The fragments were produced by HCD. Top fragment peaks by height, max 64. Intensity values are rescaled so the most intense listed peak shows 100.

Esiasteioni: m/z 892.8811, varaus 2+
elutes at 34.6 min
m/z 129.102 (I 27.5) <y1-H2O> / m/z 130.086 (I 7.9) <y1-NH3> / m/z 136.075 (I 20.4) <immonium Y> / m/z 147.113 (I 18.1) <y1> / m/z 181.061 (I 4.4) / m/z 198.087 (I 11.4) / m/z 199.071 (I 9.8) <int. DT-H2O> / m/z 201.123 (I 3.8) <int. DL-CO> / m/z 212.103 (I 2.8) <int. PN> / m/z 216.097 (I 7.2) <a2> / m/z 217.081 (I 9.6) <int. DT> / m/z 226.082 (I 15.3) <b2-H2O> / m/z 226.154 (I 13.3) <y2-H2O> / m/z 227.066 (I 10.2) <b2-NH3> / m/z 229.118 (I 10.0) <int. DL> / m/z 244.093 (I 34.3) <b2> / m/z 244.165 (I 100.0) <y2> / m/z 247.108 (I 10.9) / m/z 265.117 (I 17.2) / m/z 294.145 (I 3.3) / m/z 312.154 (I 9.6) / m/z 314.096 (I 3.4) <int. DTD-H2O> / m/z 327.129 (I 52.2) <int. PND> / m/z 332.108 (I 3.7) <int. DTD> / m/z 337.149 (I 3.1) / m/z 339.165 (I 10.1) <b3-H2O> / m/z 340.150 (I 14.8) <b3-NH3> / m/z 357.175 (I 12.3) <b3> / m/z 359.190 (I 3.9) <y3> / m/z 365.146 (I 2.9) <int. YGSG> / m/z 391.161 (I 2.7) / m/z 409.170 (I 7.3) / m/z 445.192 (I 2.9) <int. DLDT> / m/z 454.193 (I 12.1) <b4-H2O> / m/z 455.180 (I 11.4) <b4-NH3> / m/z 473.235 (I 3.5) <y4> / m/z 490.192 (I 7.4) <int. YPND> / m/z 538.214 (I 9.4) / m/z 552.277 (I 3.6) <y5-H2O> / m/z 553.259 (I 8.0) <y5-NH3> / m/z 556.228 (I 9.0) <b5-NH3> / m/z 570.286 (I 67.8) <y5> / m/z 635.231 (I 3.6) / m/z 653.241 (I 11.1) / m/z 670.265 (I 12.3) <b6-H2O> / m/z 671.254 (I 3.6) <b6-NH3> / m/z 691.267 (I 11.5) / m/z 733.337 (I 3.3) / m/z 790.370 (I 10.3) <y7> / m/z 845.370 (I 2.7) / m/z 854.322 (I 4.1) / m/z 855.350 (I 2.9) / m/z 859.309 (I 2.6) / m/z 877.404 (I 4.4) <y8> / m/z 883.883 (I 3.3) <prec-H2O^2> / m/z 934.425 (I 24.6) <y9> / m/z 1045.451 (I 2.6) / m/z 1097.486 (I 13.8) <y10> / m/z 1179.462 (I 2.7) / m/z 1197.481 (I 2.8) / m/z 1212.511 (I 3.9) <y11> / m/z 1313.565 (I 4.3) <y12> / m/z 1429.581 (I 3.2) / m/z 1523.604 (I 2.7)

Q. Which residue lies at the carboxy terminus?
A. It is lysine (K).

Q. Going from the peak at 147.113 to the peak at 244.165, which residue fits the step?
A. The observed gap, 97.052, agrees with the residue mass of proline (P), 97.053.

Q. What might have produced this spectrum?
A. QDLDTDYGSGYPNDPK
Confidence in the match: high

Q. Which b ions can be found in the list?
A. b2 and b3.